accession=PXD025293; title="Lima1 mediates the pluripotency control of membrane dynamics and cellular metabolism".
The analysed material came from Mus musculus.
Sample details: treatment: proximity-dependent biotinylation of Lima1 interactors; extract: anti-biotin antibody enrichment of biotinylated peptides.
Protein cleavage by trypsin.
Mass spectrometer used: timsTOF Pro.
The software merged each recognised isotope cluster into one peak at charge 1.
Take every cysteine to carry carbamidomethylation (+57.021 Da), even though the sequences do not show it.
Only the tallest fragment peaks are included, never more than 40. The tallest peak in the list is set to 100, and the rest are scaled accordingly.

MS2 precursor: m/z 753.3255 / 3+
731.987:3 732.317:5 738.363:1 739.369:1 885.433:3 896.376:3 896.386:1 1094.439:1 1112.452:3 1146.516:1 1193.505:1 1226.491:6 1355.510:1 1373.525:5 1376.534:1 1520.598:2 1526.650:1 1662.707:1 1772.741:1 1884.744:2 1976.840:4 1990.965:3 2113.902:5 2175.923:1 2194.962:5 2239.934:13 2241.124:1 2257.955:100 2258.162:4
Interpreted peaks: 731.987: p-CH4SO+++, 732.317: p-CH4SO+++ iso1, 738.363: y6+, 885.433: y7+, 896.376: b7+, 1094.439: b9-H2O+, 1112.452: b9+, 1146.516: y9+, 1226.491: b10+, 1355.510: b11-H2O+, 1373.525: b11+, 1520.598: b12+, 1662.707: y13+, 1772.741: y14-H2O+, 1976.840: y15+, 2113.902: y16+, 2257.955: p+
Putative peptide: SGHWQHYSENM(ox)FSFEVEK (confidence 0.90)
Formula: C101H136N26O32S
Intensity explained: 80%
Cleavages seen: 8 of 17
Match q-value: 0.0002
From protein: Threonine--tRNA ligase 1, cytoplasmic (Tars1, Q9D0R2)